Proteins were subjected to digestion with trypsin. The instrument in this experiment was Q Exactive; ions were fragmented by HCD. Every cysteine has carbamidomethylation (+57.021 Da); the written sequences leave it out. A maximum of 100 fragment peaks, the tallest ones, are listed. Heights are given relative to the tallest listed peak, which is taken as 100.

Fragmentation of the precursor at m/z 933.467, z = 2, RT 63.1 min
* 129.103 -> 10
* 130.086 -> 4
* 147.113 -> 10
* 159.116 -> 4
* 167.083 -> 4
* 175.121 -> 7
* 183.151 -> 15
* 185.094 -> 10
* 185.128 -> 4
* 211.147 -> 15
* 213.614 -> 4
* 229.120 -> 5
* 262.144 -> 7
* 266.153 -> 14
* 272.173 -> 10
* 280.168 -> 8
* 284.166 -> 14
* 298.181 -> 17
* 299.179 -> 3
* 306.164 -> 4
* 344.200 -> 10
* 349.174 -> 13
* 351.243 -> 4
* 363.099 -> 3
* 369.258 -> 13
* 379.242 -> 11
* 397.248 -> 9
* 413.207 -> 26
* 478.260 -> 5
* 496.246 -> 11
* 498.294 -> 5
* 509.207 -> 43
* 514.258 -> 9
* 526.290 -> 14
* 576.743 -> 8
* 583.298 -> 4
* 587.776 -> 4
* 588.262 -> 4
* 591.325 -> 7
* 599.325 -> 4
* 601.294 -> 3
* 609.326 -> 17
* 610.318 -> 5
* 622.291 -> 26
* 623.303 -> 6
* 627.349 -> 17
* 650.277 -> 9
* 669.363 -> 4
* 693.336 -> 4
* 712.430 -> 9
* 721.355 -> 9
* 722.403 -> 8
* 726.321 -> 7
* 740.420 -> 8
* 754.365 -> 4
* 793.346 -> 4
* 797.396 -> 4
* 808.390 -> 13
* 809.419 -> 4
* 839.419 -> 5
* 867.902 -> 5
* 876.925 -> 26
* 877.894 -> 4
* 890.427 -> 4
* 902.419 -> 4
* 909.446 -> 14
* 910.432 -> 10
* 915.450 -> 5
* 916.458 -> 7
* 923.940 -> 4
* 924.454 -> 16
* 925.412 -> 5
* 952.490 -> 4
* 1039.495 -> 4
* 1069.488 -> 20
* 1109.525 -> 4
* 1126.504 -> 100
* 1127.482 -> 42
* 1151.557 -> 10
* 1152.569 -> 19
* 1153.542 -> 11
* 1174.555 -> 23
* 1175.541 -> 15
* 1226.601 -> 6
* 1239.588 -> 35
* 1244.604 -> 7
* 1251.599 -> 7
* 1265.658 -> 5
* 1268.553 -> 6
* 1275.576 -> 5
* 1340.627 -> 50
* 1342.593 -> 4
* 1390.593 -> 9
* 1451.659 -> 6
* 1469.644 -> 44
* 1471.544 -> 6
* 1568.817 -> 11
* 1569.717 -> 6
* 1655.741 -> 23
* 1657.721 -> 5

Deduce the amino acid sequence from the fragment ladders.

Precursor: m/z 933.467; charge: 2+; neutral mass: 1864.919 Da.

From the C-terminus, the y series, with water plus one proton (19.018) as its origin:
y1 147.113: +128.095 = K
y2 262.144: +115.031 = D
y3 349.174: +87.030 = S
y4 509.207: +160.033 = C(+57.02)
y5 622.291: +113.084 = L/I
y6 721.355: +99.064 = V
y7 808.390: +87.035 = S
y8 909.446: +101.056 = T
y9 1069.488: +160.042 = C(+57.02)
y10 1126.504: +57.016 = G
y11 1239.588: +113.084 = L/I
y12 1340.627: +101.039 = T
From the last y ion up to MH+: 525.30 = residues not identified by this step

Beginning at a proton (1.007), read the b ions from the N-terminus:
b2 211.147: +210.140 = a gap (could be L/I + P, in either order)
b3 298.181: +87.034 = S
b4 397.248: +99.067 = V
b5 526.290: +129.042 = E
b6 627.349: +101.059 = T
b7 740.420: +113.071 = L/I
b 1244.604: +504.184 = residues not identified by this step

These steps get as far as [gap 210.140]SVETLGCTSVLCSDK, leaving the gaps open. Leu and Ile weigh the same, so both are written L.

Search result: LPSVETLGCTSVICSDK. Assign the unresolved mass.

- LP: calculated 210.137, observed 210.140
Peptide mass: 1864.891 Da (calculated).

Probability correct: 99%
Identified fragments: y1-H2O = 129.10 | y1-NH3 = 130.09 | y1 = 147.11 | internal PS-H2O = 167.08 | a2 = 183.15 | internal PS = 185.09 | b2 = 211.15 | internal VE = 229.12 | y2 = 262.14 | b3-H2O = 280.17 | b3 = 298.18 | y3 = 349.17 | internal CSD = 363.10 | b4-H2O = 379.24 | b4 = 397.25 | internal PSVE = 413.21 | a5 = 498.29 | y4 = 509.21 | internal PSVET = 514.26 | b5 = 526.29 | b6-H2O = 609.33 | y5 = 622.29 | b6 = 627.35 | a7 = 712.43 | y6 = 721.36 | b7-H2O = 722.40 | y13-H2O++ = 726.32 | b7 = 740.42 | y7 = 808.39 | y16-H2O++ = 867.90 | y16++ = 876.93 | y8 = 909.45 | precursor-H2O++ = 924.45 | y9 = 1069.49 | y10 = 1126.50 | b12-H2O = 1226.60 | y11 = 1239.59 | b12 = 1244.60 | y12 = 1340.63 | y13-H2O = 1451.66 | y13 = 1469.64 | y15 = 1655.74